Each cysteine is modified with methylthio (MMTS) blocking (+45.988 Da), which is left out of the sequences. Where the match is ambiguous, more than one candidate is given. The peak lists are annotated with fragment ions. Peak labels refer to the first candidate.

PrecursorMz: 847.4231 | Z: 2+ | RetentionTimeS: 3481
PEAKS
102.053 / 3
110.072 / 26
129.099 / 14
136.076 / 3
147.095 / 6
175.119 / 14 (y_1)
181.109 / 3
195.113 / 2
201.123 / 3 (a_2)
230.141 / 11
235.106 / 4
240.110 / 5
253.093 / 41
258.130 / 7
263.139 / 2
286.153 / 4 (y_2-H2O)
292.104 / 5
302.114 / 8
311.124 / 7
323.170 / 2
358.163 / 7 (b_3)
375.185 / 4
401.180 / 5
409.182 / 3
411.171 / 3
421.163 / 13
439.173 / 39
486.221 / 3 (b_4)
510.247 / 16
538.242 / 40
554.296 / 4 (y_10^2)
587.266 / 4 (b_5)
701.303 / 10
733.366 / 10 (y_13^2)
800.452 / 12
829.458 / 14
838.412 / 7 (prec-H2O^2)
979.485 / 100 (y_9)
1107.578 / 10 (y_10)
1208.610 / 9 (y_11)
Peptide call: LDEQTKPGSLSFSER
Reliability: highly likely, 90%
Theoretical neutral mass: 1692.8319 Da
Share of listed intensity explained: 36%
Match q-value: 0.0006
Protein match: Runt-related transcription factor (RUNX1, A0A3Q2TTQ9)
Order taken from the database: L1-D2, P7-E14

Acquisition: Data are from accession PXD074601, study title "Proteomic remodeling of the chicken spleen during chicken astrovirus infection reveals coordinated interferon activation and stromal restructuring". Origin (species): Gallus gallus. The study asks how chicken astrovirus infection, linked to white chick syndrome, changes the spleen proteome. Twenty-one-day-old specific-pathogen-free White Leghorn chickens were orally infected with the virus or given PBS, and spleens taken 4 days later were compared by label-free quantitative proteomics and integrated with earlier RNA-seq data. Conditions of this sample: strain: specific-pathogen-free White Leghorn; material: spleen; time: 4 days post-infection. The sample was digested using trypsin. The instrument used was Q Exactive.